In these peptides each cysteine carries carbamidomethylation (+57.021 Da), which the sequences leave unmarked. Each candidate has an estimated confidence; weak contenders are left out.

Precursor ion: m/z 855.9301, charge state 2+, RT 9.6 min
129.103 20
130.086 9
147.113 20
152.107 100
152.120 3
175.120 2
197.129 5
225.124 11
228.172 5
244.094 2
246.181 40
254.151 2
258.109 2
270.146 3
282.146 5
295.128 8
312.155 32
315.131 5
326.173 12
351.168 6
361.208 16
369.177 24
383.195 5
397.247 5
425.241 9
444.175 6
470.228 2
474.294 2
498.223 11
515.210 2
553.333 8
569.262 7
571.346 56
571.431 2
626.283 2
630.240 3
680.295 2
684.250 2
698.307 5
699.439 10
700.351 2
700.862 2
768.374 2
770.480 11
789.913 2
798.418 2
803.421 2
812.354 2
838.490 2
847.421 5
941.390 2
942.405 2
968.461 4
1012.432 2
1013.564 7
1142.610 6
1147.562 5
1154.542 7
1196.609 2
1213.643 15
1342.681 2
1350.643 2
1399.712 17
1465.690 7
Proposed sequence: DK[Crotonyl]GEAENEAKPIDVK 0.99
Chemical formula: C73H119N19O28; Calculated mass: 1709.8472 Da; Precursor mass error: -0.9 ppm; Intensity explained: 71%; Bonds covered: 14 of 14; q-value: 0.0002; Source protein: NADH-quinone oxidoreductase subunit I (nuoI, P0AFD8); Measured neutral mass: 1709.846 Da
Fragment ions: 571.346 y5, 246.181 y2, 312.155 b2, 369.177 b3, 147.113 y1, 129.103 y1-18, 1399.712 y13, 361.208 y3, 1213.643 y11, 326.173 int(PID), 770.480 y7, 498.223 b4, 699.439 y6, 425.241 int(PIDV), 130.086 y1-17, 295.128 b2-17, 553.333 y5-18, 1013.564 y9, 569.262 b5, 1465.690 b13, 1142.610 y10, 444.175 int(EAEN), 351.168 b3-18, 383.195 int(K[Crotonyl]GE), 315.131 int(AEN), 228.172 y2-18, 847.421 precursor-17^2+, 698.307 b6, 700.351 y13^2+, 244.094 int(EN), 474.294 y4, 254.151 int(K[Crotonyl]G), 798.418 y14^2+, 1342.681 y12, 258.109 int(GEA), 941.390 b8, 680.295 b6-18, 1196.609 y11-17, 812.354 b7, 1012.432 b9, 1350.643 b12, 470.228 a4, 789.913 y14-17^2+

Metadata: Derived from Escherichia coli. Conditions of this sample: material: whole-cell protein; genotype: wild type; extract: crotonyl-lysine peptide enrichment. Proteolysis was carried out with trypsin. Acquisition details: instrument Q Exactive, fragmentation HCD.